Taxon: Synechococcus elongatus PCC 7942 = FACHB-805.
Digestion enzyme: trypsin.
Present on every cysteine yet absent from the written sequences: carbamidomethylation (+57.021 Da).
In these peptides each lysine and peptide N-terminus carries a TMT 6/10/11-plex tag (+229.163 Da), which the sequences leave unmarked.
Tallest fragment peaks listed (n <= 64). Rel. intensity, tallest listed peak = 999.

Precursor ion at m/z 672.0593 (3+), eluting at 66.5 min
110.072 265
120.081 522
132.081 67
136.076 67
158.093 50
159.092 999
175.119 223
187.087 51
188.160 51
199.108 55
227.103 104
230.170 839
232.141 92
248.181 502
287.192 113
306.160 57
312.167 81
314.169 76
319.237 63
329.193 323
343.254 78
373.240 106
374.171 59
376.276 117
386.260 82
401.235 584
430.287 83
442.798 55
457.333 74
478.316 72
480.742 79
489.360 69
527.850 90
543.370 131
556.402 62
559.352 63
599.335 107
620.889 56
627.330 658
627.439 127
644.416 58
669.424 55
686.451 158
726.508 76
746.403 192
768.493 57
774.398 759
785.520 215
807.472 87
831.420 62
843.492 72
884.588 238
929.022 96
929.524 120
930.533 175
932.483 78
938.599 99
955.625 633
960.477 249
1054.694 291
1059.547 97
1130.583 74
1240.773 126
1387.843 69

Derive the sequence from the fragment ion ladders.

In neutral form, the 3+ precursor at m/z 672.0593 has a mass of 2013.156 Da.

y ladder as read from the C-terminus, with water plus a proton (19.018) as the base:
y1 175.119: +156.101 = R
y2 232.141: +57.022 = G
y3 329.193: +97.052 = P
y4 686.451: +357.258 = K(+229.16)
y5 785.520: +99.069 = V
y6 884.588: +99.068 = V
y7 955.625: +71.037 = A
y8 1054.694: +99.069 = V
y9 1240.773: +186.079 = W
y10 1387.843: +147.070 = F
Step from the final y ion to the whole peptide (MH+): 626.32 = a gap of unknown composition

b ladder from the N-terminus, baseline proton = 1.007:
b1 287.192: +286.185 = G with the terminal +229.16
b2 401.235: +114.043 = N
b4 627.330: +226.095 = a mass that would fit E + P
b5 774.398: +147.068 = F
b6 960.477: +186.079 = W
b7 1059.547: +99.070 = V
b8 1130.583: +71.036 = A

What the steps support is GN[226.095]FWVAVVKPGR; they leave the rest open.

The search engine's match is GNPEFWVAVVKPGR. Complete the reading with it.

PE weighs 226.095, for the gap of 226.095.
Total: 2013.157 Da calculated, 2013.156 Da from the precursor.

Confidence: 0.99
Peaks accounted for:
159.092 Imm-W
230.170 cleaved tag
774.398 b5
627.330 b4
955.625 y7
401.235 b2
120.081 Imm-F
329.193 y3
1054.694 y8
960.477 b6
884.588 y6
175.119 y1
785.520 y5
746.403 a5
686.451 y4
627.439 internal-AVVK
1240.773 y9
287.192 b1
599.335 a4
373.240 a2
227.103 internal-PE
938.599 y7-17
1059.547 b7
232.141 y2
527.850 y8^2+
807.472 y12^2+
312.167 y3-17
932.483 a6
1130.583 b8
457.333 internal-VK
843.492 b11^2+
478.316 y7^2+
1387.843 y10
556.402 internal-VVK
374.171 internal-PEF
768.493 y5-17
620.889 y9^2+
199.108 internal-PE-28
442.798 y6^2+
669.424 y4-17
158.093 y1-17